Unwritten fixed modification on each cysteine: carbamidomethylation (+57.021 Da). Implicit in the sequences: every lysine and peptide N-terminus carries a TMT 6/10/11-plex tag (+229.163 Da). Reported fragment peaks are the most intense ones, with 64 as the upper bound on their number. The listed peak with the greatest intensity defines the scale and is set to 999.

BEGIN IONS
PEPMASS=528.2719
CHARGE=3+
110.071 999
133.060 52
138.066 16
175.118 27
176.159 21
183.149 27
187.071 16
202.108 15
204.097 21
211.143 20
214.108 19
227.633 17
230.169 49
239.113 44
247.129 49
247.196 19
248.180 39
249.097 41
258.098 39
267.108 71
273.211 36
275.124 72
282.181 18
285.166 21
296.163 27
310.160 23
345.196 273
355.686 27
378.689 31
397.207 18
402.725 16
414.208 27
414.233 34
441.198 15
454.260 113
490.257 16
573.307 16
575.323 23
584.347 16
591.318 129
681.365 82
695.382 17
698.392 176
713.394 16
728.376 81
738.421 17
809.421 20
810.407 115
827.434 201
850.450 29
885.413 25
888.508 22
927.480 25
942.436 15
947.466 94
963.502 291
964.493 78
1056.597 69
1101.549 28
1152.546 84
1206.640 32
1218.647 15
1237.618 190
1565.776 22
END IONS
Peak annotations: 133.060 [y1], 204.097 [y2], 414.233 [y4], 698.392 [y7], 827.434 [y8], 964.493 [y9], 1101.549 [y10], 345.196 [b1], 310.160 [b3(2+)], 378.689 [b4(2+)], 885.413 [b5], 942.436 [b6], 187.071 [y2-17], 397.207 [y4-17], 681.365 [y7-17], 809.421 [y8-18], 810.407 [y8-17], 947.466 [y9-17], 1152.546 [b8-17], 454.260 [a2], 591.318 [a3], 183.149 [int. PL-28], 211.143 [int. PL], 239.113 [int. HE-28], 247.129 [int. HH-28], 249.097 [int. HE-18], 267.108 [int. HE], 275.124 [int. HH], 282.181 [int. PLA], 285.166 [int. GAR], 414.208 [int. EGAR], 110.071 [imm(H)], 230.169 [tag ion]
Best match: DHHHEGARPLAN
Probability correct: 99%
Next best: -
Molecular formula: C64[13C]4H104N23[15N]O20 | Monoisotopic mass: 1581.7963 Da | Precursor error: -1.5 ppm | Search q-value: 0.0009 | Protein: Uncharacterized protein (NEMVEDRAFT_v1g241995, A7S0I9) | Protein's organism: Nematostella vectensis | Observed mass: 1581.794 Da | Cleavage: one end was not made by the enzyme

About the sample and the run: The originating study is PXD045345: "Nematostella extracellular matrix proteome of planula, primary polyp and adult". Species: Nematostella vectensis. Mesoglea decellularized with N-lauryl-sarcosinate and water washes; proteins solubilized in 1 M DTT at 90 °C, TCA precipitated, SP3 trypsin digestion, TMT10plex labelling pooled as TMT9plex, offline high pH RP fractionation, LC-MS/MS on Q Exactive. Sample details: material: decellularized mesoglea (extracellular matrix). The peptides result from digestion with trypsin. Instrument | Q Exactive.